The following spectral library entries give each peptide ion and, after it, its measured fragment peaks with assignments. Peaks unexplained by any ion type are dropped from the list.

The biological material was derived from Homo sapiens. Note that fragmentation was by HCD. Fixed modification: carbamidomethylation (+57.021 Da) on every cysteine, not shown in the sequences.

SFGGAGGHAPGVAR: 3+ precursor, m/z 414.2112
110.0718	15	imm. H
120.0813	32	imm. F
129.1027	12	internal GV-CO
157.0973	3	internal GV
158.0926	2	y1-NH3
175.1193	15	y1
207.1133	100	a2
209.1034	3	internal HA
235.1078	8	b2
246.1561	2	y2
252.1092	2	internal GGH
254.1505	1	internal PGV
323.1472	2	internal AGGH
354.2005	11	y7(2+)
382.7126	2	y8(2+)
402.2460	3	y4
411.2220	7	y9(2+)
446.7408	8	y10(2+)
475.2527	7	y11(2+)
499.2997	57	y5
503.7633	37	y12(2+)
570.3363	30	y6
707.3926	6	y7
821.4357	3	y9
Certainty: 99%